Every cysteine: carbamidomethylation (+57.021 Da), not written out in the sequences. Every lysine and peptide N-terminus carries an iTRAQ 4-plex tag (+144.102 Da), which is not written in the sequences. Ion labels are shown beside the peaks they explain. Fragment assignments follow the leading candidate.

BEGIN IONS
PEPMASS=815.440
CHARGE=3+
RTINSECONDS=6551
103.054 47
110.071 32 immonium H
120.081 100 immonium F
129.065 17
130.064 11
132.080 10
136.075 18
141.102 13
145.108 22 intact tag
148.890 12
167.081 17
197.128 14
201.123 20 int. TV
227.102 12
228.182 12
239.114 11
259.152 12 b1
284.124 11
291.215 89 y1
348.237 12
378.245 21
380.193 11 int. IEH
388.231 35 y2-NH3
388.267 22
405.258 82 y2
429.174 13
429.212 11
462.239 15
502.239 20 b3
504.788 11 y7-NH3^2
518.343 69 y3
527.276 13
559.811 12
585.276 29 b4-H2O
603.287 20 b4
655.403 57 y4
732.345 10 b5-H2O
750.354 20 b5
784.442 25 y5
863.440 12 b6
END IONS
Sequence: NENTFLDLTVQQIEHLNK
Assignment confidence: 99%
Other possibilities: none in contention
Modifications: only the fixed ones | Molecular formula: C102[13C]6H174N28[15N]2O34 | Explained intensity: 68% | Cleavages seen: 10 of 17 | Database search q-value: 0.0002 | Protein: UTP--glucose-1-phosphate uridylyltransferase (UGP2, Q16851) | Observed mass: 2443.298 Da | Stretches of unproven order: E2-N3, D7-I13

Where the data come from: Taxonomy: Homo sapiens. The study examines the proteomic basis of intracranial aneurysm formation, rupture and subsequent cerebral vasospasm. Pooled brain vessel tissue and serum from three patient subgroups with intracranial aneurysm and a control group without cerebrovascular disorder were compared by iTRAQ labelling, with each run holding all four groups. Sample conditions: material: brain vessel tissue; groups in itraq mix: control and three intracranial aneurysm subgroups (pooled). Peptides were generated by digestion with trypsin. Precursors were fragmented using HCD; instrument: LTQ Orbitrap.